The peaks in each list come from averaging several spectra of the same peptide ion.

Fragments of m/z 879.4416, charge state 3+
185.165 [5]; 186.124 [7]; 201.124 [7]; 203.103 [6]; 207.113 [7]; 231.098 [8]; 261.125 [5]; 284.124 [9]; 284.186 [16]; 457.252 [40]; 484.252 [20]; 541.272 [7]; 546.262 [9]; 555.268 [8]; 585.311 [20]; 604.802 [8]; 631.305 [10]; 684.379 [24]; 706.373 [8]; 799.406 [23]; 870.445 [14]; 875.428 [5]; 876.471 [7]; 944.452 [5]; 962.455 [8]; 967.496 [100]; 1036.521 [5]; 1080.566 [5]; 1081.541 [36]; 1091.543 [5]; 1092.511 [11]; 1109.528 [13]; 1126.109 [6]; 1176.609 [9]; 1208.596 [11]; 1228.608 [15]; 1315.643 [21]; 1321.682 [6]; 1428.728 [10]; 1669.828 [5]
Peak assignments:
457.25,y4+
585.31,y5+ +Q
684.38,y6+ +V
799.41,y7+ +D
870.45,y8+ +A
967.50,y9+ +P
484.25,y9++
1081.54,y10+ +N
541.27,y10++
1228.61,y11+ +F
1315.64,y12+ +S
1428.73,y13+ +L
231.10,b2+ +TE
631.31,b6+
875.43,b8+ +PF
962.46,b9+ +S
1109.53,b10+ +F
555.27,b10++
1208.60,b11+ +V
604.80,b11++
1321.68,b12+ +L
1669.83,b15+ +SFN
944.45,b9-H2O+
546.26,b10-H2O++
203.10,a2+
186.12,internal-GK
201.12,internal-LS
284.12,internal-PAD
Proposed sequence: TEGKQSPFSFVLSFNPADVQPNAR [almost certain, 99%]
Mods: none | Chemical formula: C118H178N32O37 | Matched intensity: 84% | Protein: Uncharacterized lipoprotein YbaY (ybaY, P77717) | Species: Escherichia coli | Order not shown by the fragments: T1-E2, G3-S6, P7-F8, P21-R24

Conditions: Sample species: Escherichia coli. Tandem mass spectra were obtained by HCD.